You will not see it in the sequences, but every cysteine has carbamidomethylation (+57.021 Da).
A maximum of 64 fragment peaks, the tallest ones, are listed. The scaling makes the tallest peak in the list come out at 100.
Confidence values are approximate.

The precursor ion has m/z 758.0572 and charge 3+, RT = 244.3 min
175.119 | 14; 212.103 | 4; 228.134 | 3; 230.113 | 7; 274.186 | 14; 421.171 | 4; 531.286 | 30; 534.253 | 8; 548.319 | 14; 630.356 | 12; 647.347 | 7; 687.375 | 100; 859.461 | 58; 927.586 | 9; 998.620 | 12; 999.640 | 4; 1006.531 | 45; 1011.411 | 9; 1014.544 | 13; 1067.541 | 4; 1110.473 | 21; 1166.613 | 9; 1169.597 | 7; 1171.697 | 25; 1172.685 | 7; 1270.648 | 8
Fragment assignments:
175.119  y1
212.103  internal QT-18
228.134  internal LN
230.113  internal QT
274.186  y2
421.171  b4
531.286  y4
534.253  b5
630.356  y5
647.347  b6
687.375  y6
859.461  y8
1006.531  y9
1169.597  y10
1270.648  y11
Putative peptide: AGYELLNLQTYFTAGVQEVR
ID confidence: secure, 99%
PTMs: none
Molecular formula: C103H158N26O32
Error: -1.7 ppm
Bond coverage: 12 of 19
Protein match: Ribosome-binding ATPase YchF (ychF, Q88PX9)
Protein positions: 275-294
Protein's organism: Pseudomonas putida
Precursor neutral mass: 2271.150 Da

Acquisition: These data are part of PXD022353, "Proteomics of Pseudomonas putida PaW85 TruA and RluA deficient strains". Material from Pseudomonas putida KT2440 was analysed. Experimental condition: strain: PaW85 (KT2440 isogenic); material: whole cells; genotype: rluA deletion; medium: M9 glucose + casamino acids; time: mid-log phase. Proteolysis: trypsin. Measurements were performed with LTQ Orbitrap XL as the instrument.